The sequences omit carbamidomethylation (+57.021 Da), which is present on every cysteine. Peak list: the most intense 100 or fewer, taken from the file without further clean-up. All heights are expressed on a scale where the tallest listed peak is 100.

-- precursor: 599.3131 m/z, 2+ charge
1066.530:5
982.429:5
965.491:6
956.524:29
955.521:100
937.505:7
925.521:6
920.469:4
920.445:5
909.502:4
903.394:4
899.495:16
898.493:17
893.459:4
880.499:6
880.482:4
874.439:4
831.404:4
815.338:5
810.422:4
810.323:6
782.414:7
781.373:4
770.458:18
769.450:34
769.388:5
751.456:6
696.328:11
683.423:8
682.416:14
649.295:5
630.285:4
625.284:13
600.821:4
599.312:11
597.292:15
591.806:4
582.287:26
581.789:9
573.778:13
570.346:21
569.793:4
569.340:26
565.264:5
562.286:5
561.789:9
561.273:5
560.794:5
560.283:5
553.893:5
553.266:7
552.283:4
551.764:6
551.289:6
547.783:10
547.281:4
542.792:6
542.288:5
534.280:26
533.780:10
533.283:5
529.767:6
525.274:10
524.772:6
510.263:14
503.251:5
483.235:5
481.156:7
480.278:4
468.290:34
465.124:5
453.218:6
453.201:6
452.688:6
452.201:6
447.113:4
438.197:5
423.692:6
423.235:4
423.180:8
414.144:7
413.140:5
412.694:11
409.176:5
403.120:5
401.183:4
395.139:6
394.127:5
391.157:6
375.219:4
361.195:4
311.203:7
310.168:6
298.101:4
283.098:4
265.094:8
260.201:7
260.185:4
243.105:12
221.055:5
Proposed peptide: NQGESITHALK
P(correct): 0.99
Alternative assignments: none
Modifications: none; Molecular formula: C50H84N16O18; Calculated monoisotopic mass: 1196.6149 Da; Protein match: Adenylyl cyclase-associated protein 1 (CAP1, Q01518); Neutral mass: 1196.612 Da; Peptide ends: one end was not made by the enzyme; Order not shown by the fragments: H8-A9, L10-K11
Assigned peaks:
- 955.52: y(9)
- 468.29: y(4)
- 769.45: y(7)
- 956.52: y(9) 13C
- 569.34: y(5)
- 770.46: y(7) 13C
- 898.49: y(8)
- 899.50: y(8) 13C
- 682.42: y(6)
- 243.11: b(2)
- 599.31: precursor++
- 533.78: y(10)-NH3++
- 683.42: y(6) 13C
- 937.51: y(9)-H2O
- 260.20: y(2)
- 751.46: y(7)-H2O
- 542.79: y(10)++ 13C
- 1066.53: y(10)-NH3
- 542.29: y(10)++
- 533.28: y(10)-H2O++
- 423.24: internal ITHA
- 283.10: b(3)-NH3
- 880.48: y(8)-H2O

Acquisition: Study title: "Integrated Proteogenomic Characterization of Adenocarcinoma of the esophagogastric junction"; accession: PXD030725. Sample species: Homo sapiens. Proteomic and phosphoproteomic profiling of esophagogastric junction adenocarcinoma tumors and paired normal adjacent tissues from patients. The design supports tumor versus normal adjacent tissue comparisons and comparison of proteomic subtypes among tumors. Sample conditions: material: esophagogastric junction tissue. Digestion enzyme: trypsin. The instrument was autoflex.